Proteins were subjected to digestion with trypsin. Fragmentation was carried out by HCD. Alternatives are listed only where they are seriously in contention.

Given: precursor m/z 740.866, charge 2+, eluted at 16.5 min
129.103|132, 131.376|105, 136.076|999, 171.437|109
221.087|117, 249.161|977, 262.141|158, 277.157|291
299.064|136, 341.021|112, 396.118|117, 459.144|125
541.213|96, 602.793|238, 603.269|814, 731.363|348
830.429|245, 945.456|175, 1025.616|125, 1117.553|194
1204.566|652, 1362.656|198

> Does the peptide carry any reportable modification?
No modifications to list.

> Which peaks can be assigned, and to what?
imm(Y) 136.08, a2 249.16, y5 603.27, y11 1204.57, y6 731.36, b2 277.16, y7 830.43, y11^2+ 602.79, y10 1117.55, y8 945.46, y2 262.14, y1-18 129.10

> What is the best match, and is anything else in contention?
YLSTADVKPDEDK (prob. 0.99)

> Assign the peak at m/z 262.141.
What appears at m/z 262.141 is y2, namely the last 2 residues (DK), charge 1+.

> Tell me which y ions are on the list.
y2, y5, y6, y7, y8, y10 and y11.